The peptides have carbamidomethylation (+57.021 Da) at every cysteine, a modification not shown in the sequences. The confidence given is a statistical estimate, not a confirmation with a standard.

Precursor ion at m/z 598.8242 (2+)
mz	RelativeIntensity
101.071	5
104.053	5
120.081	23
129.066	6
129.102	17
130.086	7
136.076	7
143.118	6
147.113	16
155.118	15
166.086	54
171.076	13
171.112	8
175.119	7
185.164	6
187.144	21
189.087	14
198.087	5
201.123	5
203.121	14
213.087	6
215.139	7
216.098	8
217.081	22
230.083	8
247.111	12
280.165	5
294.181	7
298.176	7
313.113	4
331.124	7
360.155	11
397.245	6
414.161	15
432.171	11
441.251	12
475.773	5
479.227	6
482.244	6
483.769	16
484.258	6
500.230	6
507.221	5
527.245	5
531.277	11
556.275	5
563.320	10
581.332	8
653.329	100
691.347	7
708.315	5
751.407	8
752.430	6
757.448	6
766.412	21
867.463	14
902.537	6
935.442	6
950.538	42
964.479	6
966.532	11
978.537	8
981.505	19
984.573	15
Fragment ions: y8 (950.538); immonium F (120.081); y1-H2O (129.102); y1 (147.113); b2 (247.111); y1-NH3 (130.086); y6 (752.430); b3-CH4SO (280.165); y8²⁺ (475.773); immonium M (104.053)
Assignment: VM[Oxidation]PTTMLFIK
Estimated confidence: 0.90
Other possibilities: none found
Formula: C55H93N11O14S2 | Theoretical neutral mass: 1195.6345 Da | Mass error: -0.5 ppm | Cleavages seen: 3 of 9 | Neutral mass: 1195.634 Da | Order not shown by the fragments: V1-M2, P3-T4, T5-I9
Another precursor seems to contribute: TDNTIPDFFK, charge 2, m/z 599.29; its peaks: b2 (217.081); y2 (294.181); b3 (331.124); b4 (432.171); y3 (441.251); y4 (556.275); y5 (653.329); y6 (766.412); y7 (867.463); y8 (981.505)

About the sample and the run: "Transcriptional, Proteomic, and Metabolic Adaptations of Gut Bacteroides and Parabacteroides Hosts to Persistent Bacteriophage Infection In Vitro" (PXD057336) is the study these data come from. The proteins underwent trypsin digestion. For these measurements the instrument was Orbitrap Exploris 480 and fragmentation was done by HCD.